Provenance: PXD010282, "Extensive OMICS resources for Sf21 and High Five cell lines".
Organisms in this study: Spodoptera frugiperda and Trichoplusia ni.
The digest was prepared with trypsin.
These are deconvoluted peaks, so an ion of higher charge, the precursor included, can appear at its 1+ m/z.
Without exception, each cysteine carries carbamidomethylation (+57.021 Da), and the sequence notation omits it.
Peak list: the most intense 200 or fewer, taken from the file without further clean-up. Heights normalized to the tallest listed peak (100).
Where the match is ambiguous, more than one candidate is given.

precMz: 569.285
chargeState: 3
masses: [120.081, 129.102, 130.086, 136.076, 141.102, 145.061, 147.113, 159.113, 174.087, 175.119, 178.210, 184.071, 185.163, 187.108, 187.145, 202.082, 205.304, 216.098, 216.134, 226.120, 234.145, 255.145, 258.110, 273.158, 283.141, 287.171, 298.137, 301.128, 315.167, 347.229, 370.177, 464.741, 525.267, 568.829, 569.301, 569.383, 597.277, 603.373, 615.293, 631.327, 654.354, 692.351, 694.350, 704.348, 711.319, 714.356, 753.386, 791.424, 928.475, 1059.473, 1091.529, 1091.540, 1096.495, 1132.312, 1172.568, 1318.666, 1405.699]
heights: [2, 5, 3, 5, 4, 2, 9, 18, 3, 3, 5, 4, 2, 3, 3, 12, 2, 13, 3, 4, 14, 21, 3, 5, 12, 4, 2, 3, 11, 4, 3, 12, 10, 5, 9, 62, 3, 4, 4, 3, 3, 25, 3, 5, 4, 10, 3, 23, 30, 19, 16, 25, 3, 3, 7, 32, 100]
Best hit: GGSVSGAVYHVSEEISK, 99%
Taxon: Trichoplusia ni
Matched peaks:
y1: 147.11
y2: 234.15
y3: 347.23
y6: 692.35
y7: 791.42
y8: 928.48
y8 2+: 464.74
y9: 1091.54
y11 2+: 631.33
y12: 1318.67
y13: 1405.70
b3: 202.08
y1-H2O: 129.10
y1-NH3: 130.09
y2-H2O: 216.13
y13-H2O 2+: 694.35
b3-H2O: 184.07
b4-H2O: 283.14
b5-H2O: 370.18
a3: 174.09
internal-GS: 145.06
internal-SV-CO: 159.11
internal-SV: 187.11
internal-SGA: 216.10
internal-YH: 301.13
internal-VSGA: 315.17
imm(Y): 136.08